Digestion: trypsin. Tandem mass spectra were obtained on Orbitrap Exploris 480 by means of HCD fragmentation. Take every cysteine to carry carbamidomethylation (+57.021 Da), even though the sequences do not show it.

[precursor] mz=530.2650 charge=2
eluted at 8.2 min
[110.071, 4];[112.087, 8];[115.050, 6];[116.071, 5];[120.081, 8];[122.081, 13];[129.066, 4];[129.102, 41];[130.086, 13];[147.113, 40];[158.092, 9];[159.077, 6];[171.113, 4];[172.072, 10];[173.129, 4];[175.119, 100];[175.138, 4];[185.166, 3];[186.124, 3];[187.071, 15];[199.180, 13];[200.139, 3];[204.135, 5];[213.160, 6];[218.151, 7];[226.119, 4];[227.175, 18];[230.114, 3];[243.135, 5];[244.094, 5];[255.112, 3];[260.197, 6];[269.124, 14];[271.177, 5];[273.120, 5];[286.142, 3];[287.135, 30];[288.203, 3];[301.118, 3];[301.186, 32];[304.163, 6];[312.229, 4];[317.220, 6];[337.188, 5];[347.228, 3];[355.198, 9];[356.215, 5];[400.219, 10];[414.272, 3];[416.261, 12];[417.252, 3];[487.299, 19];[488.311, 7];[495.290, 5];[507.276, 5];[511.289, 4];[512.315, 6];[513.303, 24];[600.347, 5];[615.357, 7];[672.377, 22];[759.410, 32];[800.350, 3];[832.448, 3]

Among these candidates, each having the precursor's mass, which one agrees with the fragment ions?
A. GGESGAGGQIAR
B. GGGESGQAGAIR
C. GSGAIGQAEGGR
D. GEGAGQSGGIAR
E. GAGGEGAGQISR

Candidate B, GGGESGQAGAIR. Counting the matched b and y ions gives 5 for A, 10 for B, 2 for C, 4 for D and 2 for E.

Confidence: secure
Assignments: 112.09 (imm R-NH3); 115.05 (b2+); 158.09 (y1-NH3+); 172.07 (b3+); 175.12 (y1+); 244.09 (int(GGE)); 271.18 (y2-NH3+); 273.12 (a4+); 288.20 (y2+); 301.12 (b4+); 416.26 (y4+); 487.30 (y5+); 615.36 (y6+); 672.38 (y7+); 759.41 (y8+)